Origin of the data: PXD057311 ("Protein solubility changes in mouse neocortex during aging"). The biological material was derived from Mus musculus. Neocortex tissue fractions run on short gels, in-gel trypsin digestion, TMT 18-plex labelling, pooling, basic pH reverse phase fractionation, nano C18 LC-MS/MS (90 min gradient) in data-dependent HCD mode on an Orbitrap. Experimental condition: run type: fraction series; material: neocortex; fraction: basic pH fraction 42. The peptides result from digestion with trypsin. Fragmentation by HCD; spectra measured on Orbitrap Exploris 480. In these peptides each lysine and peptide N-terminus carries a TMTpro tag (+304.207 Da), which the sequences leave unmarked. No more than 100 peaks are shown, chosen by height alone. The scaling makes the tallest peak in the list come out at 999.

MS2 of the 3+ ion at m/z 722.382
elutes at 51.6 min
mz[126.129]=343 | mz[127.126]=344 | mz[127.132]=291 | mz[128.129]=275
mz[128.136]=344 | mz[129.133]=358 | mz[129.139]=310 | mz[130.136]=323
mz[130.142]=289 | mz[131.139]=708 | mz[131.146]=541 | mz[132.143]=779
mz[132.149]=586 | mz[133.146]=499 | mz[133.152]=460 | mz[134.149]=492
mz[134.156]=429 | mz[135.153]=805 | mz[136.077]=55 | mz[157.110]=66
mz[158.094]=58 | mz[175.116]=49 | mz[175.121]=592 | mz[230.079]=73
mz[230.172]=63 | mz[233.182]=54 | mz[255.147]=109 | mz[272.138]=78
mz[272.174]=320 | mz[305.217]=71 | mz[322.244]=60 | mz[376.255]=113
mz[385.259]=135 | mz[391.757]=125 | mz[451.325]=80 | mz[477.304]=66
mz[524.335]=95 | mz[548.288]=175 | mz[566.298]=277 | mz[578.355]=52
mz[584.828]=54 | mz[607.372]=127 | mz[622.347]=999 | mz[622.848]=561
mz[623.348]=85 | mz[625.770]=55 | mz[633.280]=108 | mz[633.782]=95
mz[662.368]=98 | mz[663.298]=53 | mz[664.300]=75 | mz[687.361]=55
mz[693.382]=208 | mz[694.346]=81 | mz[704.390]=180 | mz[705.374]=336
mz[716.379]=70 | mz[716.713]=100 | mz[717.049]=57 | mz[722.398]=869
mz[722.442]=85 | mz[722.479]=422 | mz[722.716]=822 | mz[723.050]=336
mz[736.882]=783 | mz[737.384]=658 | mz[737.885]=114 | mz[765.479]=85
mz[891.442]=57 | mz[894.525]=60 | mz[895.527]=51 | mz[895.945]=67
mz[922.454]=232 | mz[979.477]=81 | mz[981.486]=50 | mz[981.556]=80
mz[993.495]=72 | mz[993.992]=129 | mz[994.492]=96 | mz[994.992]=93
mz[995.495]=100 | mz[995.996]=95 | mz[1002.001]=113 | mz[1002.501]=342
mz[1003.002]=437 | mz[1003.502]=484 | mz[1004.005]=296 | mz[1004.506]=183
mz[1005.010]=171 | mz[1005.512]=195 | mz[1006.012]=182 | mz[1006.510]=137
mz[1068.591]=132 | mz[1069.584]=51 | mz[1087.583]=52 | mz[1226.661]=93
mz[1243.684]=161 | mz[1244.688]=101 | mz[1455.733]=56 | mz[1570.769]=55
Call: ATTDGGDGTSSEQIRIPR [0.99]
PTMs: only the fixed ones
Elemental formula: C82[13C]7H150N26[15N]2O34
Calculated mass: 2164.1045 Da
Matched intensity: 65%
Cleavages seen: 10 of 17
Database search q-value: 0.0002
Protein match: Contactin-3 (Cntn3, Q07409)
Residues: 976-993
Protein's organism: Mus musculus
Measured neutral mass: 2164.124 Da
Assignments: 175.121 is y1 | 272.174 is y2 | 385.259 is y3 | 391.757 is y6^2 | 1243.684 is y11 | 622.347 is y11^2 | 736.882 is y14^2 | 376.255 is b1 | 477.304 is b2 | 578.355 is b3 | 693.382 is b4 | 922.454 is b7 | 979.477 is b8 | 157.110 is y1-H2O | 158.094 is y1-NH3 | 255.147 is y2-NH3 | 524.335 is y4-NH3 | 765.479 is y6-NH3 | 894.525 is y7-NH3 | 981.556 is y8-NH3 | 1068.591 is y9-NH3 | 584.828 is y10-H2O^2 | 1226.661 is y11-NH3 | 1455.733 is y14-NH3 | 1570.769 is y15-NH3 | 716.379 is precursor-H2O^3 | 230.079 is int. DGG | 305.217 is cleaved tag | 126.129 is tag reporter | 127.126 is tag reporter | 127.132 is tag reporter | 128.129 is tag reporter | 128.136 is tag reporter | 129.133 is tag reporter | 129.139 is tag reporter | 130.136 is tag reporter | 130.142 is tag reporter | 131.139 is tag reporter | 131.146 is tag reporter | 132.143 is tag reporter | 132.149 is tag reporter | 133.146 is tag reporter | 133.152 is tag reporter | 134.149 is tag reporter | 134.156 is tag reporter | 135.153 is tag reporter | 622.848 is y11^2 M+1 | 623.348 is y11^2 M+2 | 716.713 is precursor-H2O^3 M+1 | 717.049 is precursor-H2O^3 M+2 | 737.384 is y14^2 M+1 | 737.885 is y14^2 M+2 | 895.527 is y7-NH3 M+1 | 1244.688 is y11 M+1